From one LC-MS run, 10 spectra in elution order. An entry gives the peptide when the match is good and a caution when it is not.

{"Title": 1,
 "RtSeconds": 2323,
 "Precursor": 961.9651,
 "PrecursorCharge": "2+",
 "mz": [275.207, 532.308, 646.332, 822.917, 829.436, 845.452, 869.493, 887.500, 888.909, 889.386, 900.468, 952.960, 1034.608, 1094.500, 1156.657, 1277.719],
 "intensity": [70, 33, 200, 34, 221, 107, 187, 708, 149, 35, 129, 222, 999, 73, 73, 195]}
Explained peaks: no ion series assigned
First choice: no reliable match

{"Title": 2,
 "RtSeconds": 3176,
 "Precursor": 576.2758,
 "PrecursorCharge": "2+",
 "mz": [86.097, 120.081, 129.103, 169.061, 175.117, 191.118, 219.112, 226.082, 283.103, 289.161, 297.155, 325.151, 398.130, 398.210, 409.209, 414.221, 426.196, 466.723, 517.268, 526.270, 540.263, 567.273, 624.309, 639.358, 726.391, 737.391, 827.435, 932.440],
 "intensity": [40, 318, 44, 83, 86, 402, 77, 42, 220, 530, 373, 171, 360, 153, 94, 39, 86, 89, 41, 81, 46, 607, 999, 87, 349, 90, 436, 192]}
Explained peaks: no ion series assigned
First choice: no confident match

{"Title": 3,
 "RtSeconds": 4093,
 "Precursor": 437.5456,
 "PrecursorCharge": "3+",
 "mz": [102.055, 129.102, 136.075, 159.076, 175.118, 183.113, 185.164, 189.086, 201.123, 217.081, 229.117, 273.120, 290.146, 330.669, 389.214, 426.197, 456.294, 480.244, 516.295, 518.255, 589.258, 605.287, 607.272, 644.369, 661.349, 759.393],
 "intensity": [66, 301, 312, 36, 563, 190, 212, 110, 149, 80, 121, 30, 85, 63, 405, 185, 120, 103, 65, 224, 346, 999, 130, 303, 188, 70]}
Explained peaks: 175.118 (y1 +R), 290.146 (y2 +D), 389.214 (y3 +V), 518.255 (y4 +E), 605.287 (y5 +S), 607.272 (b5), 273.120 (y2-NH3), 426.197 (b4-H2O), 589.258 (b5-H2O), 102.055 (a1), 189.086 (int SE-CO), 201.123 (int EV-CO), 217.081 (int SE), 229.117 (int EV), 136.075 (imm. Y)
First choice: EAKDYVSEVDR (prob. 99%)
Precursor error: -0.0 ppm

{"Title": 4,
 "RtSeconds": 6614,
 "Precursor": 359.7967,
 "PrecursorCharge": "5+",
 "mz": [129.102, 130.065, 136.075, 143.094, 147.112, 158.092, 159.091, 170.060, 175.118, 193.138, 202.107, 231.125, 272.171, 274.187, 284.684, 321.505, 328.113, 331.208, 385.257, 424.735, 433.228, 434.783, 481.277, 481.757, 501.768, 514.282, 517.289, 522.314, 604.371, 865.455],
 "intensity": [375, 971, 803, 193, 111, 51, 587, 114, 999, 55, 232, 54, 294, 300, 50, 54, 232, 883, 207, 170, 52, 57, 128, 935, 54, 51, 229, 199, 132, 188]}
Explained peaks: 175.118 (y1 +R), 274.187 (y2 +V), 331.208 (y3 +G), 517.289 (y4 +W), 865.455 (b8), 501.768 (b9 2+ +H), 158.092 (y1-NH3), 514.282 (b5-H2O), 136.075 (imm. Y), 159.091 (imm. W)
First choice: AQGFKHPVHLYWGVR (prob. 90%)
Precursor error: -0.4 ppm

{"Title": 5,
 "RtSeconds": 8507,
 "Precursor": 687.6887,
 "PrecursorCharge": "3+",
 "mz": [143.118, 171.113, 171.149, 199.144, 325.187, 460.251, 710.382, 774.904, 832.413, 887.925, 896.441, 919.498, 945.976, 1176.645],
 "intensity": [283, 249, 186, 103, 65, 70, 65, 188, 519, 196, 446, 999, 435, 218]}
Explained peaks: 710.382 (y11 2+), 774.904 (y12 2+ +E), 832.413 (y13 2+ +D), 896.441 (y14 2+ +Q), 945.976 (y15 2+ +V), 171.113 (b2 +AV), 887.925 (y14-NH3 2+), 143.118 (a2), 171.149 (int VV-CO), 199.144 (int VV)
First choice: AVVQDEAWREQQLYLGR (prob. 90%)
Precursor error: +0.2 ppm

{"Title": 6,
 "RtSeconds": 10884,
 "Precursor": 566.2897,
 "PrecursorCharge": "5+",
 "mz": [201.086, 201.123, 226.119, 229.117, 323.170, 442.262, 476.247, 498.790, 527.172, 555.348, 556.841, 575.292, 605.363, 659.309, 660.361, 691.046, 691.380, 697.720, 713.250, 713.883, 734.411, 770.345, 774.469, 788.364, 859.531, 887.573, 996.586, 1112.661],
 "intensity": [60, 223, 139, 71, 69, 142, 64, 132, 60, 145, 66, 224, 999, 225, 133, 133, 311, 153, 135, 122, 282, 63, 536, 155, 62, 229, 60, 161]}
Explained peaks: no ion series assigned
First choice: none found

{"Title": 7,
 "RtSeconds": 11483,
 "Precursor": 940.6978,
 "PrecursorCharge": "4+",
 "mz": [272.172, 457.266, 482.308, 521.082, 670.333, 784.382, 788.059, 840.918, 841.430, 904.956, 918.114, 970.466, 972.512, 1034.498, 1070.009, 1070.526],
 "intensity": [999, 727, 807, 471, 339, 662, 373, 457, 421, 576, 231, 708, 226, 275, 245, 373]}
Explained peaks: no ion series assigned
First choice: no reliable match

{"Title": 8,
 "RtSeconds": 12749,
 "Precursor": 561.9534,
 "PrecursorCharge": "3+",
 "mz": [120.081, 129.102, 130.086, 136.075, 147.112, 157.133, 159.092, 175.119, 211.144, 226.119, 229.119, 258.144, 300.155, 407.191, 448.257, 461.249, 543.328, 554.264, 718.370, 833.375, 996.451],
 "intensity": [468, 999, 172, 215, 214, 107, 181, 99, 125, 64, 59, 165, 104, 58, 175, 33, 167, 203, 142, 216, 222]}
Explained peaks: no ion series assigned
First choice: unidentified

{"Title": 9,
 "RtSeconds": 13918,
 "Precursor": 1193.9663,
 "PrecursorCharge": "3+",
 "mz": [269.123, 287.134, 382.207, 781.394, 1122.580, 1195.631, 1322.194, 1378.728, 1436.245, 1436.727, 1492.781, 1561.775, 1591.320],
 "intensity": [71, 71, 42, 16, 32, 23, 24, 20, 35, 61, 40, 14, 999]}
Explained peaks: 781.394 (y6), 1195.631 (y10), 1561.775 (y14), 1122.580 (y20 2+), 1322.194 (y24 2+), 1378.728 (y25 2+ +L), 1436.245 (y26 2+ +D), 1492.781 (y27 2+ +I), 287.134 (b3 +GQT), 269.123 (b3-H2O), 382.207 (b4-H2O)
First choice: GQTLPVIDLSQAIGMRPLQPGPDSTIIVTEYNR (prob. 85%)
Precursor error: +0.1 ppm

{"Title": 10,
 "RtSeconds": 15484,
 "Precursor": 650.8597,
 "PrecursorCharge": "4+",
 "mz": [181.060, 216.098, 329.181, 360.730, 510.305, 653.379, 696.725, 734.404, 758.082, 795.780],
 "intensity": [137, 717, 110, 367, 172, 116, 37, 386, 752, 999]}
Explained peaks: 360.730 (y5 2+), 510.305 (y8 2+ +ALD), 653.379 (y17 3+), 734.404 (y19 3+ +NE), 758.082 (y20 3+ +A), 795.780 (y21 3+ +L), 216.098 (b2 +SQ), 329.181 (b3 +L)
First choice: SQLANEVIVLRDGADALDYLLRR (prob. 90%)
Precursor error: +0.6 ppm

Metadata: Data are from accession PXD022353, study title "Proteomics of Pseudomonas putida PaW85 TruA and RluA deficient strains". The origin of the sample is Pseudomonas putida KT2440. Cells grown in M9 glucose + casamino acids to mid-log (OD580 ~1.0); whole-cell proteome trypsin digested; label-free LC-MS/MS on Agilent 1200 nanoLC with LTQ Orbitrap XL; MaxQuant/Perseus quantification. The sample: strain: PaW85 (KT2440 isogenic); material: whole cells; genotype: truA deletion; medium: M9 glucose + casamino acids; time: mid-log phase. Protease for the digest: trypsin. Measurements were performed with LTQ Orbitrap XL as the instrument.